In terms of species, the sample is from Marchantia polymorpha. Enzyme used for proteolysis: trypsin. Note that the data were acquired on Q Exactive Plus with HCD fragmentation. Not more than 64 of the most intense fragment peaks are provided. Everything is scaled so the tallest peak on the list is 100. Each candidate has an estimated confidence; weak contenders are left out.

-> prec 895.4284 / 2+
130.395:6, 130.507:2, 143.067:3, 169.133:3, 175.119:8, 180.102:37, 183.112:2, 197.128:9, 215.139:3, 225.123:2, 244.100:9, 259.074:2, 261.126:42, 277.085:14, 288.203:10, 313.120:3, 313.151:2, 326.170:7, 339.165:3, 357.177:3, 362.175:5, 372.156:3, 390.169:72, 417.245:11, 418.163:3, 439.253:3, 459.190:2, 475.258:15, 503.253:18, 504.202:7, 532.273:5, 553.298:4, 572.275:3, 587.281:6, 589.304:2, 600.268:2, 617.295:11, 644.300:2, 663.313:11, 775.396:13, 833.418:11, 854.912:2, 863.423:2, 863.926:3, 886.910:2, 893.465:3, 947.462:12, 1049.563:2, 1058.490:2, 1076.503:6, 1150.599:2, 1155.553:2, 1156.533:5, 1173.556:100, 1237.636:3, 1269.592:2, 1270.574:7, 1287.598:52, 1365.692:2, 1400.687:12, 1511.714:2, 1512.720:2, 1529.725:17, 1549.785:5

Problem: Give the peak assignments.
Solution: 175.119 y_1, 197.128 b_2-CH4SO, 259.074 int. M[Oxidation]E-H2O, 261.126 b_2, 277.085 int. M[Oxidation]E, 288.203 y_2, 326.170 b_3-CH4SO, 339.165 int. EIN-H2O, 357.177 int. EIN, 362.175 a_3, 372.156 b_3-H2O, 390.169 b_3, 417.245 y_3, 439.253 b_4-CH4SO, 475.258 a_4, 503.253 b_4, 532.273 y_4, 553.298 b_5-CH4SO, 587.281 y_10++, 589.304 a_5, 600.268 b_5-NH3, 617.295 b_5, 644.300 y_11++, 663.313 y_5, 833.418 y_7, 863.423 precursor-CH4SO++, 863.926 precursor-CH4SO++ 13C, 886.910 precursor-NH3++, 947.462 y_8, 1058.490 y_9-H2O, 1076.503 y_9, 1155.553 y_10-H2O, 1156.533 y_10-NH3, 1173.556 y_10, 1269.592 y_11-H2O, 1270.574 y_11-NH3, 1287.598 y_11, 1400.687 y_12, 1511.714 y_13-H2O, 1512.720 y_13-H2O 13C, 1529.725 y_13

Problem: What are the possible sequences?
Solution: IM[Oxidation]EINPENGIMDELR
Certainty: 0.99

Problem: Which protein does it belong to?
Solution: Histidine kinase/HSP90-like ATPase domain-containing protein (AXG93_523s1080, A0A176VW23), residues 730 to 744 (not unique: other genes encoding it, 1).

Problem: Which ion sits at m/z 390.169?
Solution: m/z 390.169 is assigned as b_3, that is, the first 3 residues (IME), charge 1+.